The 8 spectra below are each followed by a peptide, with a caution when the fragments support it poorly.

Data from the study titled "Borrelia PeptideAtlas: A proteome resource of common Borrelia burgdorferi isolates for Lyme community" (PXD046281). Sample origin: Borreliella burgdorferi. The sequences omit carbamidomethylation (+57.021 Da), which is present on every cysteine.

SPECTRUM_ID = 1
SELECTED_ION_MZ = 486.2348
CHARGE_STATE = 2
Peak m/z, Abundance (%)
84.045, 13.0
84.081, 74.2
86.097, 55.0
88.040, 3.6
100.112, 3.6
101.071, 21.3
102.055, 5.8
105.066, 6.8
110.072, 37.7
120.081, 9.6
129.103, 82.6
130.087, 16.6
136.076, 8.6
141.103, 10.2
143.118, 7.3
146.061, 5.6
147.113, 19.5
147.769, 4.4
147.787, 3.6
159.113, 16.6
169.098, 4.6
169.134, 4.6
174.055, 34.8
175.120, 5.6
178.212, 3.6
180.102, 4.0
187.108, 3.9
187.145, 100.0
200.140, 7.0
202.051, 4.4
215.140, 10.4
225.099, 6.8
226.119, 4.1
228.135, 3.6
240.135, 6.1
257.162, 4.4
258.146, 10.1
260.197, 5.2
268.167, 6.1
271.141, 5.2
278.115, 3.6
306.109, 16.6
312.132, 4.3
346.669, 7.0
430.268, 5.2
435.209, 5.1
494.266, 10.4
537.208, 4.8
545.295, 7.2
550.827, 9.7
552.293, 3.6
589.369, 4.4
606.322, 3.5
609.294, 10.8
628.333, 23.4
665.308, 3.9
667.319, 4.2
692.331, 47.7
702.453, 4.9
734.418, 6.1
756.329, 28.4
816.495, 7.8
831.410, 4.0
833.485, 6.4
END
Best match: TIM[Oxidation]DSM[Oxidation]IK via the M+1 peak (0.99)
Formula: C39H71N9O15S2 | Monoisotopic mass: 969.4511 Da | Bond coverage: 6 of 7
Interpreted peaks:
y(1) 147.113
y(2) 260.197
y(4) 494.266
y(5) 609.294
y(6) 756.329
y(7)^2+ 435.209
b(2) 215.140
y(1)-18 129.103
y(1)-17 130.087
y(4)-64 430.268
y(5)-64 545.295
y(6)-64 692.331
a(2) 187.145
imm. K-17 84.081
imm. L/I 86.097
imm. D 88.040

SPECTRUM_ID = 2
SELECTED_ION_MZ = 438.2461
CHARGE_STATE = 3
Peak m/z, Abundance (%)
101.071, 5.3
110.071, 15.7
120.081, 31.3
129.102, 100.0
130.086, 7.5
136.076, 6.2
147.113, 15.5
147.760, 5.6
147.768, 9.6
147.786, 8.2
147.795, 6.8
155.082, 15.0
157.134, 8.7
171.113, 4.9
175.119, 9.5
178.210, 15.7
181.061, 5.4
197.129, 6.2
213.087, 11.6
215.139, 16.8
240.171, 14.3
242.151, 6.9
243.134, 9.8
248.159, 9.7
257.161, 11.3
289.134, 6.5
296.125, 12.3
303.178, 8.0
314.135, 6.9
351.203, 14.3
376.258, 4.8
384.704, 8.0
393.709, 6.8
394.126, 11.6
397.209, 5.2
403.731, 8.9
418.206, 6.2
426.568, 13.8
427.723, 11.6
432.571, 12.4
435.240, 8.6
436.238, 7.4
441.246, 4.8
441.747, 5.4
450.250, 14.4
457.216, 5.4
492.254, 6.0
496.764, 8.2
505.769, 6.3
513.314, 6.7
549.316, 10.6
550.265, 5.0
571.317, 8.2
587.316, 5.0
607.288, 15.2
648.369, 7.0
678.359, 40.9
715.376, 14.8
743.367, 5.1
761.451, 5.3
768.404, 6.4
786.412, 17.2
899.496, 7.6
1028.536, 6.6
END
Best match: unidentified

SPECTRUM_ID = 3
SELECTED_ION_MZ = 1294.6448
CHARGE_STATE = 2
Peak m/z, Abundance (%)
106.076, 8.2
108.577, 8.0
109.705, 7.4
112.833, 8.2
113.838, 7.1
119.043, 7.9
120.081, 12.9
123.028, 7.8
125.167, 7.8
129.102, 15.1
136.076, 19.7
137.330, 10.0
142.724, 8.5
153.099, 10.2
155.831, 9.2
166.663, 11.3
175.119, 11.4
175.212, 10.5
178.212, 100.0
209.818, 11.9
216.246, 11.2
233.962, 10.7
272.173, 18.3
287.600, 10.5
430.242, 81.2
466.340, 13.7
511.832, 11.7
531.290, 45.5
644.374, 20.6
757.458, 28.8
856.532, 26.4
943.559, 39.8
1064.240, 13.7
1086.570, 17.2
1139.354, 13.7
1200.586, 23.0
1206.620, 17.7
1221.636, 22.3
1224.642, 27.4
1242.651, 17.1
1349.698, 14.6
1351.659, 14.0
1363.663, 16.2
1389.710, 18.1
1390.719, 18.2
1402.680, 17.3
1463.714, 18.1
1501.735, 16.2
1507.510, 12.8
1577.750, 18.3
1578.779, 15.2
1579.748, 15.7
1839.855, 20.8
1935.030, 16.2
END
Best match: no confident match

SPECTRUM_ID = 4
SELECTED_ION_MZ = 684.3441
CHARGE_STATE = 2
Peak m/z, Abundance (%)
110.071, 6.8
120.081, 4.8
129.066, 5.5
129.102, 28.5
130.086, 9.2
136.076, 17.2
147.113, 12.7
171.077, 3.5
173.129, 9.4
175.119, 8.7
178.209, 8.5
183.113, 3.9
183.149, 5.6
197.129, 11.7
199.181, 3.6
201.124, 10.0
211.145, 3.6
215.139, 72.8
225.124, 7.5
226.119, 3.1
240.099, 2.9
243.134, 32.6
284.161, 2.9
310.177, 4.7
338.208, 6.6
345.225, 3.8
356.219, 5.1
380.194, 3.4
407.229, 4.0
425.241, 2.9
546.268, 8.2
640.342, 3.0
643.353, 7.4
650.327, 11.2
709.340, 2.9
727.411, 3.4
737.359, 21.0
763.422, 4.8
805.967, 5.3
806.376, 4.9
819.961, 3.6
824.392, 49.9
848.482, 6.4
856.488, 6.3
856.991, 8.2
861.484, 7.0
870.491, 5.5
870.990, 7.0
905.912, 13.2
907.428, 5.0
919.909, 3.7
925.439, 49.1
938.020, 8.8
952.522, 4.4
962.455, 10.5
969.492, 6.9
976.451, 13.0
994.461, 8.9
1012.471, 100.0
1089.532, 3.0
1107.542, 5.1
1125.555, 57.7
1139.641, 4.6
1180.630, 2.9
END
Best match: none found

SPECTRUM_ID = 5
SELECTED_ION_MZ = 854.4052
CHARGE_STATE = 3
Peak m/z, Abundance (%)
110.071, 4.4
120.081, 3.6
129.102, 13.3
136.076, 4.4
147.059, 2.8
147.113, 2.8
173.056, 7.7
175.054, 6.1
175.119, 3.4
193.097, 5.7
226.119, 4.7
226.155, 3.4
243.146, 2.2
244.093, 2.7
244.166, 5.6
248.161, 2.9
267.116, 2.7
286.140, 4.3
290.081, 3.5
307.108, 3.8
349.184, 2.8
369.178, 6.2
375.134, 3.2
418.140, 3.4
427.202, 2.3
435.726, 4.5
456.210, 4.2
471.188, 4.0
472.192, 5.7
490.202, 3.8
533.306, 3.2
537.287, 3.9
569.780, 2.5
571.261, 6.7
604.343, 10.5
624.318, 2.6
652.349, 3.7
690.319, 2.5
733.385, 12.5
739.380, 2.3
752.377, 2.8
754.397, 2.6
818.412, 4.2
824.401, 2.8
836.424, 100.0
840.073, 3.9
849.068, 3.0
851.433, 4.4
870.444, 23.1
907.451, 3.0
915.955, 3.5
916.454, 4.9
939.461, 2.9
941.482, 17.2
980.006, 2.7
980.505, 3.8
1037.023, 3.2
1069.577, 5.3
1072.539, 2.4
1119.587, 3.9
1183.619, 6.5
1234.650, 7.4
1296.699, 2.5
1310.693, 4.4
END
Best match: [Acetyl]-MDQ[Deamidated]ANKEFEELNKAHEAALSSR (0.60); else [Acetyl]-MDQANKEFEELNKAHEAALSSR via the M+1 peak (0.25)
Interpreted peaks (best match):
y(1) 175.119
y(3) 349.184
y(5) 533.306
y(6) 604.343
y(7) 733.385
y(8) 870.444
y(8)^2+ 435.726
y(9) 941.482
y(10) 1069.577
y(11) 1183.619
y(12) 1296.699
y(15)^2+ 851.433
y(16)^2+ 915.955
y(17)^2+ 980.006
y(18)^2+ 1037.023
y(19)^2+ 1072.539
imm. H 110.071
imm. F 120.081
y(16)^2+ isotope 916.454
y(17)^2+ isotope 980.505

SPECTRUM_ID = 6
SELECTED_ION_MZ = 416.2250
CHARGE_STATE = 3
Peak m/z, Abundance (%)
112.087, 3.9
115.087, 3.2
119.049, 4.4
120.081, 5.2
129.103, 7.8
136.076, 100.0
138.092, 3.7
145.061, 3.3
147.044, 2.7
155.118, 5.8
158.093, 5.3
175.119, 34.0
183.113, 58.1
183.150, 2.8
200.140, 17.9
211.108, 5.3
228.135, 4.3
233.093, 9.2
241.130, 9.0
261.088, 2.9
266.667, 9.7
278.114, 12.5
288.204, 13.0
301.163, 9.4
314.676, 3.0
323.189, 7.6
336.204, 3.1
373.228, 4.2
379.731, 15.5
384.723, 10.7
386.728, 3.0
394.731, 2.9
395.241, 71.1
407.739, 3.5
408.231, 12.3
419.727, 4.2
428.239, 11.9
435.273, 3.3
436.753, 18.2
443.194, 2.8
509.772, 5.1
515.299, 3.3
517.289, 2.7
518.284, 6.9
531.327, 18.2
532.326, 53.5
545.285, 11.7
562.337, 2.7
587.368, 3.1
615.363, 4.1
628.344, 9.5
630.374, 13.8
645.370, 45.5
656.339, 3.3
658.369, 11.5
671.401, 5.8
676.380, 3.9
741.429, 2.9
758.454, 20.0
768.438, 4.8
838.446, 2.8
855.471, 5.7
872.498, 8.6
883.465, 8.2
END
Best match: [Glu->pyro-Glu]-EVYNLNDKIR via the M+1 peak (0.99)
Formula: C55H88N16O17 | Monoisotopic mass: 1244.6513 Da | Bond coverage: 7 of 9
Interpreted peaks:
y(1) 175.119
y(2) 288.204
y(4) 531.327
y(5) 645.370
y(5)^2+ 323.189
y(6) 758.454
y(6)^2+ 379.731
y(7) 872.498
y(7)^2+ 436.753
y(8)^2+ 518.284
b(2) 211.108
y(1)-17 158.093
y(3)-17^2+ 200.140
y(5)-17 628.344
y(5)-17^2+ 314.676
y(6)-17 741.429
y(7)-17 855.471
y(7)-17^2+ 428.239
y(8)-17^2+ 509.772
a(2) 183.113
NL internal 228.135
YN internal 278.114
imm. R-17 112.087
imm. Y 136.076
y(4) isotope 532.326

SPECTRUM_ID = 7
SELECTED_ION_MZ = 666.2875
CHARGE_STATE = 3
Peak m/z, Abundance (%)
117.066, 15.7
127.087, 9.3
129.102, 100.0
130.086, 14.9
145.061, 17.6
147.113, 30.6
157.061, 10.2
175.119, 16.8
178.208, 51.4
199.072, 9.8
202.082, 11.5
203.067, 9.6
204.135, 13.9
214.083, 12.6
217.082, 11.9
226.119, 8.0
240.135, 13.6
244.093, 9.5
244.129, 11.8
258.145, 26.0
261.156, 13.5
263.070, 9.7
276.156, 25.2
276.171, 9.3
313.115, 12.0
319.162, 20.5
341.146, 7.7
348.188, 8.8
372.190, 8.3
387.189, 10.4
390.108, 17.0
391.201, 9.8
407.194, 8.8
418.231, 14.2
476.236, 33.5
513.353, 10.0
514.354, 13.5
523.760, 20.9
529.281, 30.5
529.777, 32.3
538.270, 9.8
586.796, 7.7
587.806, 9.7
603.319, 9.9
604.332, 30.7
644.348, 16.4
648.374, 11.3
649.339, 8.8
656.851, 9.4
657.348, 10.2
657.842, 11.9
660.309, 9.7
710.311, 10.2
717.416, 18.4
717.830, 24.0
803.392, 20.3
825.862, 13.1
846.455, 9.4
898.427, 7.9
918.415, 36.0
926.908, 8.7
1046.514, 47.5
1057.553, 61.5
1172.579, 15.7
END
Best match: not identified

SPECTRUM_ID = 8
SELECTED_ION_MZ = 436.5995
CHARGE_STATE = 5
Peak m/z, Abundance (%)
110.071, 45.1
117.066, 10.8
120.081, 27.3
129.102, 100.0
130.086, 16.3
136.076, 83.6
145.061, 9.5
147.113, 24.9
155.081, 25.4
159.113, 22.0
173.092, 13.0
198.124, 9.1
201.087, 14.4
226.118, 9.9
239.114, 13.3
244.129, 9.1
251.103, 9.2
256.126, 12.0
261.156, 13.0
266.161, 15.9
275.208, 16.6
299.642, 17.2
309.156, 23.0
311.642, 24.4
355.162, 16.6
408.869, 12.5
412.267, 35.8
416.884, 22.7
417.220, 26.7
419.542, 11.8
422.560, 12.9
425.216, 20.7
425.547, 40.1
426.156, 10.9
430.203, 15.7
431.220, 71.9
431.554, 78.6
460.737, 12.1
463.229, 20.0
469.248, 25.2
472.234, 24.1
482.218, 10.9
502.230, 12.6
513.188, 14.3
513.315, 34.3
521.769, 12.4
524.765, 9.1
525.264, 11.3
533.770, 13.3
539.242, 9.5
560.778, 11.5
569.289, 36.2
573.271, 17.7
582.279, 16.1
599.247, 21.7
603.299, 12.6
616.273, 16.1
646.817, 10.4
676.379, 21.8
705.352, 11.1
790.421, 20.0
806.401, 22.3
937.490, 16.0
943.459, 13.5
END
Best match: SGCHAIM[Oxidation]NSYVHTSNDKNK (0.99)
Formula: C88H139N29O32S2 | Monoisotopic mass: 2177.9582 Da | Precursor mass error: +1.3 ppm | Bond coverage: 10 of 18
Interpreted peaks:
y(1) 147.113
y(2) 261.156
y(6) 705.352
y(7) 806.401
y(8) 943.459
y(8)^2+ 472.234
y(9)^2+ 521.769
y(10)^2+ 603.299
y(11)^2+ 646.817
b(2) 145.061
b(5) 513.188
y(1)-18 129.102
y(1)-17 130.086
y(2)-17 244.129
y(8)-18^2+ 463.229
a(2) 117.066
VHTS internal 425.216
GCHA internal 426.156
CHAI internal 482.218
imm. H 110.071
imm. Y 136.076